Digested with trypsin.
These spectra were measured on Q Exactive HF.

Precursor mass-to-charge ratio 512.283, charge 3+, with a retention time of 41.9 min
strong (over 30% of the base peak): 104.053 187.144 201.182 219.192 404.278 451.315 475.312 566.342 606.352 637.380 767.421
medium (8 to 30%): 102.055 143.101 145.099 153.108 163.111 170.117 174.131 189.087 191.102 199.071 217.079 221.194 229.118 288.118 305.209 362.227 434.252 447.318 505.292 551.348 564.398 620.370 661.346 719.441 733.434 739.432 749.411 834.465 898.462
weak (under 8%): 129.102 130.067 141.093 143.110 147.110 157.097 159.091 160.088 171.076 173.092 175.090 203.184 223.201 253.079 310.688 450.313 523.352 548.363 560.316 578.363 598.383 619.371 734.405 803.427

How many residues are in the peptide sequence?
The peptide has 8 residues.

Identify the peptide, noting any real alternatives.
[+304.2054]-VFSEMADK[+304.2054], confident, 99%

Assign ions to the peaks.
102.055	imm. E
104.053	imm. M
305.209	tag ion
404.278	b1
451.315	y1
523.352	a2
551.348	b2
566.342	y2
619.371	y3-H2O
620.370	b3-H2O
637.380	y3
739.432	a4
749.411	b4-H2O
767.421	b4
898.462	b5

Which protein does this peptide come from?
Putative spectrin beta chain, non-erythrocytic 2 isoform X1 (C7M84_022168, A0A423U7J3), residues 1212 to 1219 (not unique: other genes encoding it, 1).